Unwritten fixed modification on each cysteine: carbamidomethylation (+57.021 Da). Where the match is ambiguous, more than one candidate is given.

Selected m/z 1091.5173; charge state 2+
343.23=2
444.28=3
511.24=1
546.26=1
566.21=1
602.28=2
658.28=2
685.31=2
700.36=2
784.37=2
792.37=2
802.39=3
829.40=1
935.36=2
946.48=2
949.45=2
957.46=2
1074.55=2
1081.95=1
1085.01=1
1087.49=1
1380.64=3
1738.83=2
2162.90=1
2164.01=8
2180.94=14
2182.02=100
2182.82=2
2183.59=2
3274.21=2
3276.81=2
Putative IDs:
* GTGEVTGTVFFEQEGDNAPVK - 90%
Chemical formula: C95H144N24O35
Mass error: -1.2 ppm
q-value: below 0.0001
Order not shown by the fragments: G1-V5, T6-G7, T8-V9, F11-E12, G15-K21
Assigned peaks:
343.23=2 (?)
444.28=3 (?)
511.24=1 (?)
546.26=1 (?)
566.21=1 (?)
602.28=2 (b7)
658.28=2 (?)
685.31=2 (b8-18)
700.36=2 (y7)
784.37=2 (b9-18)
792.37=2 (?)
802.39=3 (b9)
829.40=1 (y8)
935.36=2 (?)
946.48=2 (?)
949.45=2 (b10)
957.46=2 (y9)
1074.55=2 (?)
1081.95=1 (?)
1085.01=1 (?)
1087.49=1 (?)
1380.64=3 (y12)
1738.83=2 (y16)
2162.90=1 (?)
2164.01=8 (?)
2180.94=14 (?)
2182.02=100 (precursor)
2182.82=2 (?)
2183.59=2 (?)
3274.21=2 (?)
3276.81=2 (?)

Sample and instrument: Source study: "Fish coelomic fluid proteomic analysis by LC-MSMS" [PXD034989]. Proteins were digested with trypsin. The instrument used was timsTOF Pro.